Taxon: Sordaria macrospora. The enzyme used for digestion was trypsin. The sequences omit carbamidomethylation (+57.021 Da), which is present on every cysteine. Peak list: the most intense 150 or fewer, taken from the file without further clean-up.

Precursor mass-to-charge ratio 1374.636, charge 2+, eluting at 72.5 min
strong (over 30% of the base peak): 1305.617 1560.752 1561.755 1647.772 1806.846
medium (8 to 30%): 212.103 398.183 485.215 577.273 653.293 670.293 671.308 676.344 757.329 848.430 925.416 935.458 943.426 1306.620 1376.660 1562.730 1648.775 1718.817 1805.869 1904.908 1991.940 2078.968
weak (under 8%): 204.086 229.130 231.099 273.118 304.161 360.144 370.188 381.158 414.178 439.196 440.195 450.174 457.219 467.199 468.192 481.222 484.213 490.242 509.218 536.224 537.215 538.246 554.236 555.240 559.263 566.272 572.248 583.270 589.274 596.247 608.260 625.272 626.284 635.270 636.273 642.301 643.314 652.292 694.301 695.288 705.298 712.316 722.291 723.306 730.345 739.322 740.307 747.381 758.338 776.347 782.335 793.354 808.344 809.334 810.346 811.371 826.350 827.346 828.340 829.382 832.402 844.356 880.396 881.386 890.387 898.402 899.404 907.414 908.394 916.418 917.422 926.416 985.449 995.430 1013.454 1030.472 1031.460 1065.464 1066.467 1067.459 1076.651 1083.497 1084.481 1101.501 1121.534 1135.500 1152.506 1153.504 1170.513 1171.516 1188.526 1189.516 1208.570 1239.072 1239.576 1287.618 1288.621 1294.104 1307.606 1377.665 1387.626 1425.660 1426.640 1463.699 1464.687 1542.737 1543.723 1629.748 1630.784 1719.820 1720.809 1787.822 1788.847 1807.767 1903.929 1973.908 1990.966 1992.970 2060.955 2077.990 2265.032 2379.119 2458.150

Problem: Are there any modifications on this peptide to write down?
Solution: No, there is none to report.

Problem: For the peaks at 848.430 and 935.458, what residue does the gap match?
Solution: A difference of 87.028 is observed; it matches serine (S), residue mass 87.032.

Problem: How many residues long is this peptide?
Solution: 26 residues.

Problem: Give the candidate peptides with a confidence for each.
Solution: SGQPNWSSVSASPSAPSWSTAVSWER - high

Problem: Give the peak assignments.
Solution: y2 304.161 | y3 490.242 | y4 577.273 | y5 676.344 | y6 747.381 | y7 848.430 | y8 935.458 | y9 1121.534 | y10 1208.570 | y11 1305.617 | y12 1376.660 | y13 1463.699 | y14 1560.752 | y15 1647.772 | y16 1718.817 | y17 1805.869 | y18 1904.908 | y19 1991.940 | y20 2078.968 | y21 2265.032 | y22 2379.119 | b3 273.118 | b5 484.213 | b6 670.293 | b7 757.329 | b8 844.356 | b9 943.426 | b10 1030.472 | b11 1101.501 | b12 1188.526 | y4-H2O 559.263 | y6-NH3 730.345 | y11-H2O 1287.618 | y14-H2O 1542.737 | y14-NH3 1543.723 | y15-H2O 1629.748 | y17-H2O 1787.822 | y17-NH3 1788.847 | y19-H2O 1973.908 | y20-H2O 2060.955 | y20-NH3++ 1031.460 | y23-H2O 2458.150 | y24-NH3++ 1294.104 | b6-H2O 652.292 | b7-H2O 739.322 | b7-NH3 740.307 | b8-H2O 826.350 | b8-NH3 827.346 | b9-H2O 925.416 | b11-H2O 1083.497 | b11-NH3 1084.481 | b12-H2O 1170.513 | b15-H2O 1425.660 | b15-NH3 1426.640 | a6 642.301 | internal PN 212.103 | internal PNW 398.183 | internal PNWS 485.215 | internal PNWSS 572.248 | b7 isotope 758.338 | b9-H2O isotope 926.416 | b12-H2O isotope 1171.516 | y11-H2O isotope 1288.621 | y11 isotope 1306.620 | y12 isotope 1377.665 | y14 isotope 1561.755 | y15 isotope 1648.775 | y16 isotope 1719.820 | y16 2nd isotope 1720.809

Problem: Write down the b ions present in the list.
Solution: b3, b5, b6, b7, b8, b9, b10, b11 and b12.

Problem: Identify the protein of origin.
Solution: NAD-dependent epimerase/dehydratase domain-containing protein (SMACR_06464, A0A8S8ZQG6), residues 38 to 63.